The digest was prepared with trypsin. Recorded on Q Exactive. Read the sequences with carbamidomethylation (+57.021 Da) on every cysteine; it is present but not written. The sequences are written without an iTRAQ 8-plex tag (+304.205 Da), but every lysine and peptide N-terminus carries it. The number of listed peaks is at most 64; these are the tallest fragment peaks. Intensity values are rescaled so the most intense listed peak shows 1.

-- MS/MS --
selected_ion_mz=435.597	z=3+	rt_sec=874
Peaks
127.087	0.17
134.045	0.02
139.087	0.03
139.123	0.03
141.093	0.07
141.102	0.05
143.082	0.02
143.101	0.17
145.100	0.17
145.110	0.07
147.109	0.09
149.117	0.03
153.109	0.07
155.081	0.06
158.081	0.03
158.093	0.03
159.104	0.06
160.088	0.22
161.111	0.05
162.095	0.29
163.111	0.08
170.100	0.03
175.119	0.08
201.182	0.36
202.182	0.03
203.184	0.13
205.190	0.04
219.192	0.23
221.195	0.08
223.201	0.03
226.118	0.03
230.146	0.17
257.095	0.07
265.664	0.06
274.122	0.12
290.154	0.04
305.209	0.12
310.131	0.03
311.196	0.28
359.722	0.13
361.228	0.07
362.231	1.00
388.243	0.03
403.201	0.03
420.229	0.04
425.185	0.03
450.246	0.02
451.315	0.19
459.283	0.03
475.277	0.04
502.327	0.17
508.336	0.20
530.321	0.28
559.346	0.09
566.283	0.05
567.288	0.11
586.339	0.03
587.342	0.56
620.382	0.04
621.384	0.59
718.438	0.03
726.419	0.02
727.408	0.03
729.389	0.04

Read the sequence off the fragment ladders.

At charge 3+, a precursor m/z of 435.597 gives a neutral mass of 1303.769 Da.

Take water plus a proton (19.018) as the start and read the y series from the C-terminus:
y1 451.315: +432.297 = K(+304.21)
y2 508.336: +57.021 = G
y3 621.384: +113.048 = P(+15.99)
y4 718.438: +97.054 = P
Final y -> MH+: 586.34 = a gap that this step does not resolve

b ladder from the N-terminus, baseline proton = 1.007:
b1 362.231: +361.224 = G with the terminal +304.21
b2 459.283: +97.052 = P
b3 530.321: +71.038 = A
b4 587.342: +57.021 = G

The peptide comes out as GPAGPP(ox)GK, calculated mass 1303.771 Da.

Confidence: probable
Ion assignments:
451.315 y1
508.336 y2
621.384 y3
311.196 y3 2+
718.438 y4
359.722 y4 2+
362.231 b1
459.283 b2
530.321 b3
587.342 b4
502.327 a3
559.346 a4
127.087 internal-GP-CO
155.081 internal-GP
226.118 internal-PAG
305.209 tag ion